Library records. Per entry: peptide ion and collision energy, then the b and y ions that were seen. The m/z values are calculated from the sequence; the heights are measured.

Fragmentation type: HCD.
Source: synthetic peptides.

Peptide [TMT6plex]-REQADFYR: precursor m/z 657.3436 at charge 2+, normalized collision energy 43
175.1190 100 y1
338.1823 9 y2
357.7084 4 b4++
386.2713 14 b1
415.2219 60 b5++
485.2507 57 y3
488.7561 2 b6++
515.3139 12 b2
600.2776 4 y4
643.3725 4 b3
671.3148 7 y5
714.4096 7 b4
799.3734 8 y6
829.4365 39 b5
928.4159 8 y7
976.5049 4 b6

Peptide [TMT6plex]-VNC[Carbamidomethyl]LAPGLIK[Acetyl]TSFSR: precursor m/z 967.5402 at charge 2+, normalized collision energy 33
175.1190 18 y1
262.1510 4 y2
329.2386 78 b1
409.2194 4 y3
443.2816 23 b2
496.2514 7 y4
574.3271 3 y10++
597.2991 8 y5
603.3122 31 b3
716.3962 52 b4
719.9181 2 b11++
767.4046 9 y6
787.4333 100 b5
880.4887 9 y7
884.4861 3 b6
941.5076 5 b7
993.5728 3 y8
1050.5942 6 y9
1054.5917 13 b8
1147.6470 80 y10
1167.6758 10 b9
1218.6841 34 y11
1331.7682 10 y12
1337.7812 7 b10
1438.8290 3 b11
1491.7988 7 y13
1605.8418 22 y14
1759.9614 2 b14

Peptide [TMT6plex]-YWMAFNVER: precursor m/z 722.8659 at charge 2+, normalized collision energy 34
175.1190 100 y1
393.2336 55 b1
579.3129 27 b2
664.3413 9 y5
710.3533 27 b3
735.3784 18 y6
781.3904 45 b4
866.4189 27 y7
928.4589 18 b5
1042.5018 27 b6
1052.4982 36 y8
1141.5702 9 b7
1270.6128 27 b8

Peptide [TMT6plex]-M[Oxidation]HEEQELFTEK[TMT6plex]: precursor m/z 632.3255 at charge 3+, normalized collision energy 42
257.6359 21 b2++
303.6866 2 y3++
322.1572 56 b3++
376.2757 90 y1
377.2056 16 b1
386.6785 68 b4++
450.7078 83 b5++
505.3183 69 y2
514.2645 41 b2
515.2291 37 b6++
571.7711 2 b7++
606.3660 100 y3
643.3071 18 b3
753.4344 59 y4
772.3497 28 b4
866.5185 12 y5
900.4083 5 b5
995.5611 5 y6
1029.4509 5 b6

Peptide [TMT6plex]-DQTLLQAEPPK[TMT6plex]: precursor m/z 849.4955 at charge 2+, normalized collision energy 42
345.1971 64 b1
376.2757 100 y1
473.2557 47 b2
473.3285 69 y2
570.3813 76 y3
574.3034 74 b3
687.3875 62 b4
699.4238 3 y4
770.4610 3 y5
800.4716 33 b5
898.5195 1 y6
928.5301 21 b6
999.5672 8 b7
1128.6099 4 b8

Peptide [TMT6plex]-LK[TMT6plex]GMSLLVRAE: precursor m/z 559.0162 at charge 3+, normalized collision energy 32
544.8488 100 b6++
601.3907 100 b7++
666.8972 50 y10++

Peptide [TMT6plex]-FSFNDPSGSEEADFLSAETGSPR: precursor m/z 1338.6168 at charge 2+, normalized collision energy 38
175.1190 3 y1
272.1717 7 y2
359.2037 3 y3
377.2386 28 b1
416.2252 5 y4
464.2707 23 b2
517.2729 16 y5
611.3391 11 b3
646.3155 4 y6
717.3526 6 y7
725.3820 15 b4
804.3846 8 y8
840.4089 100 b5
917.4687 4 y9
937.4617 1 b6
1024.4938 2 b7
1033.4509 1 y20++
1064.5371 27 y10
1081.5151 2 b8
1168.5472 2 b9
1179.5641 4 y11
1250.6012 7 y12
1297.5898 2 b10
1379.6438 2 y13
1612.6964 2 b13
1739.7719 2 y17
1836.8246 9 y18

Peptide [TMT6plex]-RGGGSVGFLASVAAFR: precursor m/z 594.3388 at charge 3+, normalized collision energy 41
175.1190 29 y1
193.6393 1 b1++
322.1874 6 y2
322.6875 14 b5++
372.2217 7 b6++
386.2713 4 b1
393.2245 10 y3
400.7325 48 b7++
464.2616 36 y4
474.2667 45 b8++
530.8087 27 b9++
557.3357 3 b4
563.3300 18 y5
566.3273 17 b10++
609.8433 13 b11++
644.3677 13 b5
650.3621 71 y6
659.3774 3 b12++
694.8960 3 b13++
721.3992 100 y7
730.4146 2 b14++
743.4362 6 b6
800.4576 68 b7
834.4832 35 y8
947.5260 33 b8
981.5516 7 y9
1038.5731 15 y10
1060.6101 3 b9
1131.6472 1 b10
1137.6415 1 y11
1218.6792 2 b11
1395.7379 1 y15